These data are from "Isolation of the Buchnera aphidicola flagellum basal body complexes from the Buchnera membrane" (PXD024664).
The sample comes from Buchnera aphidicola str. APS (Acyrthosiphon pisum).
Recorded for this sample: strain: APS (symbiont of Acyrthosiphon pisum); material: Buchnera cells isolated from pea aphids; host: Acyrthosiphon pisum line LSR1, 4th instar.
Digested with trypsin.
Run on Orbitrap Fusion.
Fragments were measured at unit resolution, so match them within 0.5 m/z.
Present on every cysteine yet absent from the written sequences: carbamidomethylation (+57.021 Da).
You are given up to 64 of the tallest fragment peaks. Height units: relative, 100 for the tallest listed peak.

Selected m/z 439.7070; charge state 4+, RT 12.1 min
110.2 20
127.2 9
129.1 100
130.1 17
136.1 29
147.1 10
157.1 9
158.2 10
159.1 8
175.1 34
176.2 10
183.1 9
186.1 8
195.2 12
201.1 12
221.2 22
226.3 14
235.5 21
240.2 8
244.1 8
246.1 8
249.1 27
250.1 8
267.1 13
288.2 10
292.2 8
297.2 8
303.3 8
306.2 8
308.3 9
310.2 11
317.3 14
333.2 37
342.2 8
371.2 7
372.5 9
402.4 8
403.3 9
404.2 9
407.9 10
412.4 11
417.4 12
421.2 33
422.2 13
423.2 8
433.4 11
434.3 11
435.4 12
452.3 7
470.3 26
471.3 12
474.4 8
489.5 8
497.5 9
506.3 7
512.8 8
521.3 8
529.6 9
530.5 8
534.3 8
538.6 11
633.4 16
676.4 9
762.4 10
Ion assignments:
y1	175.1
y2	246.1
y3	333.2
y4	470.3
y5	633.4
y6	762.4
y7^2	417.4
y8^2	474.4
y10^3	402.4
b2	267.1
y1-18	157.1
y4-18	452.3
b2-18	249.1
b3-18	306.2
b4-18	421.2
b5-18	534.3
parent-18^4	435.4
immonium H	110.2
immonium Y	136.1
b4-18 iso1	422.2
Proposed sequence: EHGDLKENAEYHSAR (prob. 99%)
PTMs: none
Monoisotopic mass: 1754.7972 Da
Intensity explained: 39%
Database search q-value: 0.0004
From protein: Transcription elongation factor GreA (greA, P57464)
Residues: 39-53
Residues whose order the peaks leave open: E1-H2, G3-L5, K6-E7